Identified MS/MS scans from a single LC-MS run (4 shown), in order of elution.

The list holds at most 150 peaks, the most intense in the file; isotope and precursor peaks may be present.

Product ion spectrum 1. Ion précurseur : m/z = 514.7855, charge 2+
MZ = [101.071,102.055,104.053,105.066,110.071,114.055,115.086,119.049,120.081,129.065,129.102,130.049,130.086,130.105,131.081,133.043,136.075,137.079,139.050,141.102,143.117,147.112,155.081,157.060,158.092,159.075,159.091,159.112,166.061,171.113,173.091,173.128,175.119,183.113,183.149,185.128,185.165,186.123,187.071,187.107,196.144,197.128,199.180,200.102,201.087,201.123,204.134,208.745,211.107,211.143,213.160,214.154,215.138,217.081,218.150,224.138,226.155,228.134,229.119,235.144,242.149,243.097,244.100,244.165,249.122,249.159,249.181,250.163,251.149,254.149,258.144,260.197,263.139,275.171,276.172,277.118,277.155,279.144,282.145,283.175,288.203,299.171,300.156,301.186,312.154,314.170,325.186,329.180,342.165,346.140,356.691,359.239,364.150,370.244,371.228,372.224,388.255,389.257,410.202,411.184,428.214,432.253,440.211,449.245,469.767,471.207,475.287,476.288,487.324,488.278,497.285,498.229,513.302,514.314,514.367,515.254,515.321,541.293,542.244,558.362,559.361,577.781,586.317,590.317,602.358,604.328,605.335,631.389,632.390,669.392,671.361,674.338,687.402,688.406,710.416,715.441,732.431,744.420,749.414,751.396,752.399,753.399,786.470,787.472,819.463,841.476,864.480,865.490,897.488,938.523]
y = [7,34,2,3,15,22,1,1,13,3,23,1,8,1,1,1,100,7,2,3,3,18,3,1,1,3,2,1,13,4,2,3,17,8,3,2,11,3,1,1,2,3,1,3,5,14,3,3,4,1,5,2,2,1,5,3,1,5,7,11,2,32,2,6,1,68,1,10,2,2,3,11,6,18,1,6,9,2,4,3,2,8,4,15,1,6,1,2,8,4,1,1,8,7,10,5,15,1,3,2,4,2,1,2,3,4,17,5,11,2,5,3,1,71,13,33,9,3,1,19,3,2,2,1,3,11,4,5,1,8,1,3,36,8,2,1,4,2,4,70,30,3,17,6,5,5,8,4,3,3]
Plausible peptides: {"[Acetyl]-AEVEAVQLK": 0.99}
Mods: acetylation on the N-terminus | Precursor mass error: +1.4 ppm | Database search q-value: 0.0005 | Order not shown by the fragments: none
Fragment ions: 147.112 is y1 +K | 260.197 is y2 +L | 388.255 is y3 +Q | 487.324 is y4 +V | 244.165 is y4^2+ | 558.362 is y5 +A | 687.402 is y6 +E | 786.470 is y7 +V | 114.055 is b1 +[Acetyl]-A | 243.097 is b2 +E | 342.165 is b3 +V | 471.207 is b4 +E | 542.244 is b5 +A | 129.102 is y1-H2O | 130.086 is y1-NH3 | 370.244 is y3-H2O | 371.228 is y3-NH3 | 669.392 is y6-H2O | 314.170 is a3 | 282.145 is internal-VEA-H2O | 299.171 is internal-AVQ | 300.156 is internal-VEA | 428.214 is internal-EAVQ | 101.071 is immonium Q | 102.055 is immonium E | 130.105 is y1-H2O 13C | 244.100 is b2 13C | 389.257 is y3 13C | 559.361 is y5 13C | 688.406 is y6 13C | 787.472 is y7 13C
Further peaks fit a co-eluting peptide: YIFESIGAK, charge 2, m/z 514.28; its peaks: 218.150 is y2 | 275.171 is y3 | 277.155 is b2 | 475.287 is y5 | 604.328 is y6 | 751.396 is y7 | 864.480 is y8

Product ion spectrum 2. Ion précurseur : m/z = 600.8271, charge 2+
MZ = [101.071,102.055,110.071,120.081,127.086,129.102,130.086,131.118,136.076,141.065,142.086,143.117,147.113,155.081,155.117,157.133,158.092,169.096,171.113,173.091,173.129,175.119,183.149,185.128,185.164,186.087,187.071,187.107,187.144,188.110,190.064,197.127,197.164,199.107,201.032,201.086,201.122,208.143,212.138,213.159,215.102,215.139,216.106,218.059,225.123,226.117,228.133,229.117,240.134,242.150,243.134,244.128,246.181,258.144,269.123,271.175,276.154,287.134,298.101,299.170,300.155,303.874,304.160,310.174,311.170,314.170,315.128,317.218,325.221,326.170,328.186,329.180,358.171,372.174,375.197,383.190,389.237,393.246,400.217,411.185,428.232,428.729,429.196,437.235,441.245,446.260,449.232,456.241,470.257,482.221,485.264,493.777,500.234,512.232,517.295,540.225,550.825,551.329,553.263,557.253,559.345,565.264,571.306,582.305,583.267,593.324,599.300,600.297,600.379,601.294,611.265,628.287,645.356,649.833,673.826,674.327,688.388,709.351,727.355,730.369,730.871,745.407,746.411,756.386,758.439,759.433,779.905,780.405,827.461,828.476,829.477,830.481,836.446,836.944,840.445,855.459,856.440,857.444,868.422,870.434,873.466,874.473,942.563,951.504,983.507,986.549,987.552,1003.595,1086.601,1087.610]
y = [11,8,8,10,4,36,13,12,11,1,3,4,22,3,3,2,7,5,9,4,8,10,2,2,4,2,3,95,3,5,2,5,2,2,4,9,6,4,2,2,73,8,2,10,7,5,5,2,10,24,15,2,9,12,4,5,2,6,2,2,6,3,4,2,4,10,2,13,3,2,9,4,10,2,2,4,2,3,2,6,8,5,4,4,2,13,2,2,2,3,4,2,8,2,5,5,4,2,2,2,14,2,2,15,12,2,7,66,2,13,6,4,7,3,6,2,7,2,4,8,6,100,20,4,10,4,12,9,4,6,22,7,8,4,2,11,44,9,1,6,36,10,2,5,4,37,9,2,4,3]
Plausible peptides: {"DVLQGELEAVK": 0.99}
Mods: none | Precursor mass error: -0.1 ppm | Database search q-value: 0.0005 | Order not shown by the fragments: D1-V2
Fragment ions: 147.113 is y1 +K | 246.181 is y2 +V | 317.218 is y3 +A | 446.260 is y4 +E | 559.345 is y5 +L | 688.388 is y6 +E | 745.407 is y7 +G | 873.466 is y8 +Q | 437.235 is y8^2+ | 986.549 is y9 +L | 493.777 is y9^2+ | 215.102 is b2 +DV | 328.186 is b3 +L | 456.241 is b4 +Q | 129.102 is y1-H2O | 130.086 is y1-NH3 | 855.459 is y8-H2O | 856.440 is y8-NH3 | 428.232 is y8-H2O^2+ | 485.264 is y9-NH3^2+ | 310.174 is b3-H2O | 187.107 is a2 | 143.117 is internal-AV-CO | 158.092 is internal-QG-CO | 171.113 is internal-AV | 173.091 is internal-EA-CO | 185.164 is internal-VL-CO | 186.087 is internal-QG | 187.071 is internal-GE | 201.086 is internal-EA | 213.159 is internal-VL | 215.139 is internal-EL-CO | 225.123 is internal-EL-H2O | 242.150 is internal-LQ | 243.134 is internal-EL | 299.170 is internal-LQG | 300.155 is internal-GEL | 314.170 is internal-LEA | 315.128 is internal-QGE | 372.174 is internal-ELE | 429.196 is internal-GELE | 101.071 is immonium Q | 102.055 is immonium E | 188.110 is a2 13C | 216.106 is b2 13C | 428.729 is y8-H2O^2+ 13C | 746.411 is y7 13C | 857.444 is y8-NH3 13C | 874.473 is y8 13C | 987.552 is y9 13C

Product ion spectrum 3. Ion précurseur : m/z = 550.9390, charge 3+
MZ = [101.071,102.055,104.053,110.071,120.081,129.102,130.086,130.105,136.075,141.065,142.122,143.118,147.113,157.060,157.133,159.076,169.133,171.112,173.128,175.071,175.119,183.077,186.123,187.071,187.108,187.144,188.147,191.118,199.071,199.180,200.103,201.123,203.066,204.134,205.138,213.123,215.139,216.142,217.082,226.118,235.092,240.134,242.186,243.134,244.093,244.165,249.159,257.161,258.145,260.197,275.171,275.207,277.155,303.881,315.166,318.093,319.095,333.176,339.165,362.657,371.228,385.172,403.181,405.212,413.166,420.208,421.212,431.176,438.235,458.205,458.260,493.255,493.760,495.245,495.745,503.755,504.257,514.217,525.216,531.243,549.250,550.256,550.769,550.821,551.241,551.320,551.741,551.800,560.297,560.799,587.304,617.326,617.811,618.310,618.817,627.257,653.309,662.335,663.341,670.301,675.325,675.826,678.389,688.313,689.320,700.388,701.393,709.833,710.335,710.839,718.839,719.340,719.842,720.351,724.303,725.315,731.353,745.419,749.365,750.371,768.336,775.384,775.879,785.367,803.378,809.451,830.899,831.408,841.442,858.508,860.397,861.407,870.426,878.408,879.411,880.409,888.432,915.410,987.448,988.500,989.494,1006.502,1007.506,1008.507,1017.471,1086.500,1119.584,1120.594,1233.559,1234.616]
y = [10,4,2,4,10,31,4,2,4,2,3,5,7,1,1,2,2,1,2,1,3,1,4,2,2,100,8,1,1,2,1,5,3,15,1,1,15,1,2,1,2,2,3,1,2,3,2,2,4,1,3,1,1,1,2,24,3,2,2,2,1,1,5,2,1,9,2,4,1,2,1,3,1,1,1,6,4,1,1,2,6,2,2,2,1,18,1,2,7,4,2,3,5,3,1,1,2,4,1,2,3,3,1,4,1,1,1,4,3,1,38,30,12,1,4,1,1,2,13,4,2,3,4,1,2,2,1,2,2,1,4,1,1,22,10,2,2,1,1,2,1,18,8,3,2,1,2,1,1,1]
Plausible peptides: {"TLSDDIKESLESEGK": 0.99}
Mods: none | Precursor mass error: -2.7 ppm | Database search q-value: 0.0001 | Order not shown by the fragments: none
Fragment ions: 147.113 is y1 +K | 204.134 is y2 +G | 333.176 is y3 +E | 420.208 is y4 +S | 549.250 is y5 +E | 662.335 is y6 +L | 749.365 is y7 +S | 878.408 is y8 +E | 1006.502 is y9 +K | 503.755 is y9^2+ | 1119.584 is y10 +I | 560.297 is y10^2+ | 1234.616 is y11 +D | 617.811 is y11^2+ | 675.325 is y12^2+ +D | 718.839 is y13^2+ +S | 775.384 is y14^2+ +L | 215.139 is b2 +TL | 495.245 is b9^2+ | 129.102 is y1-H2O | 130.086 is y1-NH3 | 186.123 is y2-H2O | 187.108 is y2-NH3 | 315.166 is y3-H2O | 403.181 is y4-NH3 | 531.243 is y5-H2O | 731.353 is y7-H2O | 860.397 is y8-H2O | 988.500 is y9-H2O | 709.833 is y13-H2O^2+ | 514.217 is b5-H2O | 187.144 is a2 | 159.076 is internal-EG-CO | 173.128 is internal-LS-CO | 175.071 is internal-SD-CO | 187.071 is internal-EG | 199.071 is internal-ES-H2O | 201.123 is internal-LS | 203.066 is internal-SD | 217.082 is internal-ES | 240.134 is internal-KE-H2O | 242.186 is internal-IK | 243.134 is internal-LE | 258.145 is internal-KE | 318.093 is internal-SDD | 371.228 is internal-IKE | 431.176 is internal-LSDD | 458.260 is internal-IKES | 102.055 is immonium E | 130.105 is y1-H2O 13C | 188.147 is a2 13C | 205.138 is y2 13C | 216.142 is b2 13C | 319.095 is internal-SDD 13C | 421.212 is y4 13C | 495.745 is b9^2+ 13C | 504.257 is y9^2+ 13C | 550.256 is y5 13C | 560.799 is y10^2+ 13C | 618.310 is y11^2+ 13C | 618.817 is y11^2+ 13C2 | 663.341 is y6 13C | 675.826 is y12^2+ 13C | 710.335 is y13-H2O^2+ 13C | 710.839 is y13-H2O^2+ 13C2 | 719.340 is y13^2+ 13C | 719.842 is y13^2+ 13C2 | 750.371 is y7 13C | 775.879 is y14^2+ 13C | 861.407 is y8-H2O 13C | 879.411 is y8 13C | 880.409 is y8 13C2 | 989.494 is y9-H2O 13C | 1007.506 is y9 13C | 1008.507 is y9 13C2 | 1120.594 is y10 13C

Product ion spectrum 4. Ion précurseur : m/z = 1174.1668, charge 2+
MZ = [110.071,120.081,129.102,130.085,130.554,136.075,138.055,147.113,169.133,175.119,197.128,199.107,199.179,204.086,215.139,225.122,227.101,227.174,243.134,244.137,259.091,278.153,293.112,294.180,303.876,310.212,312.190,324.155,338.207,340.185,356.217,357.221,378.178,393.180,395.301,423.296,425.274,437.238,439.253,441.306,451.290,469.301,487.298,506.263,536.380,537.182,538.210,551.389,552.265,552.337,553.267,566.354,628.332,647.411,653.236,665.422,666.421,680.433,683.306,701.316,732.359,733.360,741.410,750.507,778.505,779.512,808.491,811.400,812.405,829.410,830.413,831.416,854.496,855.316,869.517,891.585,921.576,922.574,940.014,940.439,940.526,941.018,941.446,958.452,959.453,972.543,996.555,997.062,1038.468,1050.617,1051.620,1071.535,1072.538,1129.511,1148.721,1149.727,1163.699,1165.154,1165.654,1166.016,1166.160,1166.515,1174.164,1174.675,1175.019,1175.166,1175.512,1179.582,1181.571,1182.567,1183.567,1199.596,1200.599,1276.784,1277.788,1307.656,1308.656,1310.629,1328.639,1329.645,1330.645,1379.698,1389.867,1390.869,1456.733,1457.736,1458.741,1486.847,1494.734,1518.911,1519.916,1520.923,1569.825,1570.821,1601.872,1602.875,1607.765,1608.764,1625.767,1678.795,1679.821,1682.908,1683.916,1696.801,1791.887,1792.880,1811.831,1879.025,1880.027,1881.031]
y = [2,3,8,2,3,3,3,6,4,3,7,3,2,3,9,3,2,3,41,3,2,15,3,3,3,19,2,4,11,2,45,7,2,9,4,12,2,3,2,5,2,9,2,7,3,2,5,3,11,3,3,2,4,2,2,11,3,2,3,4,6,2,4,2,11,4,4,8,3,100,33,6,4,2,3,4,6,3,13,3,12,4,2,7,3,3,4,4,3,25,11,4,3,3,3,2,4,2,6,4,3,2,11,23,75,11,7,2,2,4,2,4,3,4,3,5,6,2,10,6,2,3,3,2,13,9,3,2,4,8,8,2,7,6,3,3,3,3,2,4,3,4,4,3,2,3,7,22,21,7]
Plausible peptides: {"ELLLPVLIKEQLEPPEIDMK": 0.99}
Mods: none | Precursor mass error: +3.0 ppm | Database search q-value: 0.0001 | Order not shown by the fragments: E1-L2, P15-E16
Fragment ions: 147.113 is y1 +K | 278.153 is y2 +M | 393.180 is y3 +D | 506.263 is y4 +I | 732.359 is y6 +PE | 829.410 is y7 +P | 958.452 is y8 +E | 1071.535 is y9 +L | 1199.596 is y10 +Q | 1328.639 is y11 +E | 1456.733 is y12 +K | 1569.825 is y13 +I | 1682.908 is y14 +L | 1879.025 is y16 +PV | 940.014 is y16^2+ | 996.555 is y17^2+ +L | 243.134 is b2 +EL | 356.217 is b3 +L | 469.301 is b4 +L | 566.354 is b5 +P | 665.422 is b6 +V | 778.505 is b7 +L | 891.585 is b8 +I | 1148.721 is b10 +KE | 1276.784 is b11 +Q | 1389.867 is b12 +L | 1518.911 is b13 +E | 808.491 is b14^2+ +P | 129.102 is y1-H2O | 130.085 is y1-NH3 | 811.400 is y7-H2O | 940.439 is y8-H2O | 1182.567 is y10-NH3 | 1310.629 is y11-H2O | 225.122 is b2-H2O | 338.207 is b3-H2O | 451.290 is b4-H2O | 647.411 is b6-H2O | 215.139 is a2 | 441.306 is a4 | 750.507 is a7 | 1165.154 is precursor-H2O^2+ | 1165.654 is precursor-NH3^2+ | 1174.164 is precursor^2+ | 169.133 is internal-PV-CO | 197.128 is internal-PV | 199.107 is internal-EP-CO | 199.179 is internal-LL-CO | 227.101 is internal-EP | 227.174 is internal-LL | 310.212 is internal-LPV | 324.155 is internal-EPP | 340.185 is internal-LEP | 423.296 is internal-LLPV | 437.238 is internal-LEPP | 551.389 is internal-PVLIK | 552.265 is internal-PPEID | 680.433 is internal-PVLIKE | 683.306 is internal-PPEIDM | 244.137 is b2 13C | 357.221 is b3 13C | 553.267 is internal-PPEID 13C | 666.421 is b6 13C | 733.360 is y6 13C | 779.512 is b7 13C | 812.405 is y7-H2O 13C | 830.413 is y7 13C | 831.416 is y7 13C2 | 941.446 is y8-H2O 13C | 959.453 is y8 13C | 997.062 is y17^2+ 13C | 1072.538 is y9 13C | 1149.727 is b10 13C | 1166.160 is precursor-NH3^2+ 13C | 1174.675 is precursor^2+ 13C | 1183.567 is y10-NH3 13C | 1200.599 is y10 13C | 1277.788 is b11 13C | 1329.645 is y11 13C | 1330.645 is y11 13C2 | 1390.869 is b12 13C | 1457.736 is y12 13C | 1458.741 is y12 13C2 | 1519.916 is b13 13C | 1520.923 is b13 13C2 | 1570.821 is y13 13C | 1683.916 is y14 13C | 1880.027 is y16 13C | 1881.031 is y16 13C2

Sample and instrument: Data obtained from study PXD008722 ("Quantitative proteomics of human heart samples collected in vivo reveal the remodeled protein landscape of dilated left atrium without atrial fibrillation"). Sample species: Homo sapiens. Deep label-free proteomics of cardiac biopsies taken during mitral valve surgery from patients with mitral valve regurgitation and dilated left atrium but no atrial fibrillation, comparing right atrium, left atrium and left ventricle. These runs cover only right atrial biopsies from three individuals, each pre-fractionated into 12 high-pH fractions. Conditions of this sample: material: right atrium biopsy; clinical group: mitral valve regurgitation; fraction: 4. Protease: trypsin. These are HCD spectra acquired on Q Exactive.